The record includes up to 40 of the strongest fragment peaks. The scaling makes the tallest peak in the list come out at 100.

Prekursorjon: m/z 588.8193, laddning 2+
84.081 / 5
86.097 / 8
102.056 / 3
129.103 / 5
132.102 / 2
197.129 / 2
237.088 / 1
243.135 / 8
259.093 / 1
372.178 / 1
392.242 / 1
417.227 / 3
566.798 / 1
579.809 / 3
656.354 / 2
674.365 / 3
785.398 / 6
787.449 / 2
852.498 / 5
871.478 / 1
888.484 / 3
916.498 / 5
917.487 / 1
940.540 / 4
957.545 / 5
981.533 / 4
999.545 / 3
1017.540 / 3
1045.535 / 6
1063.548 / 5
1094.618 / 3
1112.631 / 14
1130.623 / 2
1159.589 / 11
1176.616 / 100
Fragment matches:
132.102 y1
417.227 b3
674.365 b5
787.449 b6
916.498 b7
1045.535 b8
243.135 y2-H2O
372.178 y3-H2O
656.354 b5-H2O
852.498 b7-CH4SO
981.533 b8-CH4SO
1017.540 a8
579.809 precursor-H2O++
84.081 Imm-K-NH3
86.097 Imm-L/I
102.056 Imm-E
Putative IDs: {"RLM(ox)KELEEI": "98%"}
Molecular formula: C50H89N13O17S | Theoretical neutral mass: 1175.6220 Da | Error: +1.7 ppm | Backbone bonds with an ion: 5 of 8 | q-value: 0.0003 | Order taken from the database: R1-M3, K4-E5

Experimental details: The specimen is from Homo sapiens. Conditions of this sample: extract: MHC class I immunoprecipitated peptides. No enzymatic digestion preceded the measurement of these peptides. Which instrument? orbitrap.